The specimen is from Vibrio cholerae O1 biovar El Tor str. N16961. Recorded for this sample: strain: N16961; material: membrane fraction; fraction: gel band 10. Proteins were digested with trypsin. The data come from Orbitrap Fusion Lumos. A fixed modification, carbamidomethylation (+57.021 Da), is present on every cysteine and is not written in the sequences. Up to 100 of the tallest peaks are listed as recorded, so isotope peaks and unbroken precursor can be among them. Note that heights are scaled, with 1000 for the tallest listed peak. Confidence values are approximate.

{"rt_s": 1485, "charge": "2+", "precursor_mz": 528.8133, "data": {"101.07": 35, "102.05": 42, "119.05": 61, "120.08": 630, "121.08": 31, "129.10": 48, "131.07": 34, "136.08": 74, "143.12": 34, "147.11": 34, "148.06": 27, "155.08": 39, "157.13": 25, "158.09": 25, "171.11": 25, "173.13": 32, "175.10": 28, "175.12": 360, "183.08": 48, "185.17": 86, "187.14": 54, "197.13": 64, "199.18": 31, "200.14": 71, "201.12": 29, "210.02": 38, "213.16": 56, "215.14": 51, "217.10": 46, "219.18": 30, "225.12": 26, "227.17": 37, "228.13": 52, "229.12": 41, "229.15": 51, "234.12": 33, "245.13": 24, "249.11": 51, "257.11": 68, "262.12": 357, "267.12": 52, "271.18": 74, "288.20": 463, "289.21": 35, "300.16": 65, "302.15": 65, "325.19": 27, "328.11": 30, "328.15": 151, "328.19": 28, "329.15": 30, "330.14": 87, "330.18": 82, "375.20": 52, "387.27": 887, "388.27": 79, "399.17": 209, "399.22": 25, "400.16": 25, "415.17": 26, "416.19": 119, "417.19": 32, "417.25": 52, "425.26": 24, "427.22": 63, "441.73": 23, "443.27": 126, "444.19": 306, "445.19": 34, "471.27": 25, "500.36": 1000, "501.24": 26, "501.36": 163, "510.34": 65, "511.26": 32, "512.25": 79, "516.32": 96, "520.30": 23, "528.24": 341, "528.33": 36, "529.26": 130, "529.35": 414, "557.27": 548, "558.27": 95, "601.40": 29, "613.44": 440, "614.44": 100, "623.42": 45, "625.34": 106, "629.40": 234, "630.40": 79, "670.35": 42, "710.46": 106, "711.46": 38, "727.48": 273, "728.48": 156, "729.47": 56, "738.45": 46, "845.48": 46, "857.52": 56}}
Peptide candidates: {"[-17.0265]-QAFNLLVLR": "99%"}
Mods: cyclisation to pyroglutamate on the N-terminus; Precursor mass error: -0.7 ppm; Explained intensity: 62%; Cleavages seen: 7 of 8; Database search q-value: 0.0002; Organism: Vibrio cholerae; Order not shown by the fragments: Q1-A2
Peak labels: y1 175.12 | y2 288.20 | y3 387.27 | y4 500.36 | y5 613.44 | y6 727.48 | b2 183.08 | b3 330.14 | b4 444.19 | b5 557.27 | b6 670.35 | y1-NH3 158.09 | y2-NH3 271.18 | y6-NH3 710.46 | y7-NH3 857.52 | a2 155.08 | a3 302.15 | a4 416.19 | parent-NH3(2+) 520.30 | int LV-CO 185.17 | int LL-CO 199.18 | int NL-CO 200.14 | int LV 213.16 | int LL 227.17 | int NL 228.13 | int FN-CO 234.12 | int FN 262.12 | int FNL 375.20 | Q immonium 101.07 | F immonium 120.08 | F immonium isotope 121.08 | y2 isotope 289.21 | y3 isotope 388.27 | y4 isotope 501.36 | b5 isotope 558.27 | y5 isotope 614.44 | y6-NH3 isotope 711.46